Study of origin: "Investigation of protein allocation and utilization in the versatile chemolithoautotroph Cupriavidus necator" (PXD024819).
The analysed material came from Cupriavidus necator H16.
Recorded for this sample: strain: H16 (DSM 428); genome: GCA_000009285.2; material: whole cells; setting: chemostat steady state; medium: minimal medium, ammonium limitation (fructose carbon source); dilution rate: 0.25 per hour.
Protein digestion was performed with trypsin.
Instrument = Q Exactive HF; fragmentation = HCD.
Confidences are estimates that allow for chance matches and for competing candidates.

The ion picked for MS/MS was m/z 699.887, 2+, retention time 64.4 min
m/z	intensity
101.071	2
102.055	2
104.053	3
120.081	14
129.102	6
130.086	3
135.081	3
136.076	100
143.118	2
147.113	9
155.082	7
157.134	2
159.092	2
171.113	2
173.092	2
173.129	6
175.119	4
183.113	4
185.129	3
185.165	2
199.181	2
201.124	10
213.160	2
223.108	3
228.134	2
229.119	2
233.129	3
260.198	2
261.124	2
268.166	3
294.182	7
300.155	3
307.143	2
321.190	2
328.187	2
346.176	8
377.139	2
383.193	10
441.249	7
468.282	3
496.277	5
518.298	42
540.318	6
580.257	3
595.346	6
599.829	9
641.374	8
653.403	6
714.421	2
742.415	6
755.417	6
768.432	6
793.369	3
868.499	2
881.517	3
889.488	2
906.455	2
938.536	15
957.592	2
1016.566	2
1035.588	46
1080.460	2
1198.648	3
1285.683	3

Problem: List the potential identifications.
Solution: LSYPGLDIVFFK [secure, 99%]

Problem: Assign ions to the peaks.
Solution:
120.081 → Imm-F
129.102 → y1-18
130.086 → y1-17
136.076 → Imm-Y
143.118 → int GL-28
147.113 → y1
155.082 → int PG
171.113 → int GL
173.129 → a2
183.113 → b2-18
185.165 → int IV-28
201.124 → b2
213.160 → int IV
229.119 → int LD
233.129 → int YP-28
261.124 → int YP
268.166 → int PGL
294.182 → y2
328.187 → int DIV
346.176 → b3-18
383.193 → int PGLD
441.249 → y3
496.277 → int PGLDI
518.298 → y9^2+
540.318 → y4
595.346 → int PGLDIV
599.829 → y10^2+
653.403 → y5
768.432 → y6
881.517 → y7
938.536 → y8
1035.588 → y9
1198.648 → y10
1285.683 → y11

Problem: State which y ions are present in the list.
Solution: y1, y2, y3, y4, y5, y6, y7, y8, y9, y10 and y11.

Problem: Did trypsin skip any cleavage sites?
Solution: Missed cleavages: none.

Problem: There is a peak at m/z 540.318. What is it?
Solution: m/z 540.318 is due to y4, that is, the last 4 residues (VFFK), charge 1+.

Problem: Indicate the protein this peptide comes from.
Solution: Uncharacterized protein (PHG316, Q7WX26), residues 219 to 230.